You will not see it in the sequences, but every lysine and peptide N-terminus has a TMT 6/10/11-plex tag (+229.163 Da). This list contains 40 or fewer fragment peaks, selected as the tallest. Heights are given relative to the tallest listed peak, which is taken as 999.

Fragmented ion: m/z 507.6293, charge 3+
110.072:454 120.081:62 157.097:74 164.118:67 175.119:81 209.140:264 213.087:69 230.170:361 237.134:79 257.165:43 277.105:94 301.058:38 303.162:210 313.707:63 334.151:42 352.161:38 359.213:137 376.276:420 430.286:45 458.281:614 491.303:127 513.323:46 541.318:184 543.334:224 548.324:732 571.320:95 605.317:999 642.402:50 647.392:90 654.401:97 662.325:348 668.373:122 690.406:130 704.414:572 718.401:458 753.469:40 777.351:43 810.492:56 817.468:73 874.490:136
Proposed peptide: EVM(+15.99)IVGVGDK (99%)
Modified residues: oxidation on M3
Elemental formula: C61[13C]8H119N13[15N]2O20S
Error: -1.6 ppm
Intensity explained: 68%
Bond coverage: 9 of 9
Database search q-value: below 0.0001
Precursor neutral mass: 1519.866 Da
Labelled peaks:
* 157.097 = internal VG
* 230.170 = whole tag
* 359.213 = b1
* 376.276 = y1
* 430.286 = a2
* 458.281 = b2
* 491.303 = y2
* 541.318 = b3-CH4SO
* 548.324 = y3
* 605.317 = b3
* 647.392 = y4
* 654.401 = b4-CH4SO
* 690.406 = a4
* 704.414 = y5
* 718.401 = b4
* 753.469 = b5-CH4SO
* 810.492 = b6-CH4SO
* 817.468 = b5
* 874.490 = b6
Probably co-isolated: VVDVPDPPEAVR [z=3] - y1 175.119, b3 543.334, y5 571.320, b4 642.402, y6 668.373

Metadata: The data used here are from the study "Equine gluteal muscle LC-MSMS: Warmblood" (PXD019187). Sample species: Equus caballus. Conditions of this sample: strain: Warmblood; material: gluteus medius muscle; mixed groups: myofibrillar myopathy and control horses in one TMT10 set; extract: RIPA buffer protein extract, tryptic peptides. The protease used was trypsin. Data acquired on Q Exactive HF.